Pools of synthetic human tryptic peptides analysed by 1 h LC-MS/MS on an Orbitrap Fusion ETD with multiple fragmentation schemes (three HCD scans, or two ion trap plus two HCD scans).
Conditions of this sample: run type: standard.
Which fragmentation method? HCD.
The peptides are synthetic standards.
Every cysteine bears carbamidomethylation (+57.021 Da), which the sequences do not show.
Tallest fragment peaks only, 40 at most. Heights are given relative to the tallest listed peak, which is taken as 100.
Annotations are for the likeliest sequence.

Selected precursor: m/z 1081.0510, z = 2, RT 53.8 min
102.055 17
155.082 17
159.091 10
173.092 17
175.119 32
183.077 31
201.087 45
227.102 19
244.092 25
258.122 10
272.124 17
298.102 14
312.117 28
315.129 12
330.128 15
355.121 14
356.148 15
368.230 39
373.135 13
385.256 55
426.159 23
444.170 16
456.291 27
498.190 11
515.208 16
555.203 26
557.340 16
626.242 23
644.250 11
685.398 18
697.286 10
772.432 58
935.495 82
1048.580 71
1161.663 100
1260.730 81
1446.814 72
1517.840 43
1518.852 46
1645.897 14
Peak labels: y(10) 1161.663; y(8) 935.495; y(11) 1260.730; y(12) 1446.814; y(9) 1048.580; y(7) 772.432; y(3) 385.256; y(13) M+1 1518.852; b(2) 201.087; y(13) 1517.840; y(3)-NH3 368.230; y(1) 175.119; b(2)-H2O 183.077; b(3)-H2O 312.117; y(4) 456.291; b(6)-H2O 555.203; int(ADG) 244.092; b(7)-H2O 626.242; y(6) 685.398; int(AEA) 272.124; a(1) 102.055; a(2) 173.092; y(5) 557.340; b(3) 330.128; y(15) 1645.897; int(EADG) 373.135; int(ADGA) 315.129; b(7) 644.250; int(AW) 258.122; imm W 159.091; b(8)-H2O 697.286
Interpretation: EAEADGAAWVLLYSQTAPLR, 0.99
Calculated mass: 2160.0851 Da | Precursor error: +1.1 ppm | Share of listed intensity explained: 88% | Backbone bonds with an ion: 15 of 19 | Measured neutral mass: 2160.087 Da | Stretches of unproven order: E1-A2, A4-D5, G6-A7, P18-L19